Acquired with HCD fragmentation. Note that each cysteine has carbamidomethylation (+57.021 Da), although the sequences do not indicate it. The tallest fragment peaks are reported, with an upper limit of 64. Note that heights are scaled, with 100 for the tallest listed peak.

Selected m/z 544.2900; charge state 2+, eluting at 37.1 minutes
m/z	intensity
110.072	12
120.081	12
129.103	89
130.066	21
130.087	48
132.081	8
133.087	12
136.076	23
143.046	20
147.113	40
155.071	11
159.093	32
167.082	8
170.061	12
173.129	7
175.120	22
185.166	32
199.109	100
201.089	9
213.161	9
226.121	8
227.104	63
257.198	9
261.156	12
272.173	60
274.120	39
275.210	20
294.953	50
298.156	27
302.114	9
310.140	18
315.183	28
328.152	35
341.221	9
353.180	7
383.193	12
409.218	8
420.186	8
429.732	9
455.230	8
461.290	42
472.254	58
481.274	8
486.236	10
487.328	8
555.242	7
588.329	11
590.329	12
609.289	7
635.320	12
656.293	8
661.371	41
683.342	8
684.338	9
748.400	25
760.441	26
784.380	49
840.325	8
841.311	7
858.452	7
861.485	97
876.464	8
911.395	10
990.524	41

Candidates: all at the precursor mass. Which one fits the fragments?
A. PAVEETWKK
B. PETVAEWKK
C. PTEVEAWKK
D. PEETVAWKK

Option: B; peptide: PETVAEWKK. In terms of matched b and y ions, the counts are 4 for A, 10 for B, 8 for C and 6 for D.

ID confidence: fairly high, 90%
Labelled peaks: y1-H2O = 129.10; y1-NH3 = 130.09; y1 = 147.11; immonium W = 159.09; a2 = 199.11; internal AE = 201.09; b2 = 227.10; y2-H2O = 257.20; y2 = 275.21; b3-H2O = 310.14; internal WK = 315.18; b3 = 328.15; y3 = 461.29; internal VAEW = 486.24; y4 = 590.33; b6-H2O = 609.29; y5 = 661.37; y6 = 760.44; y7 = 861.49; y8 = 990.52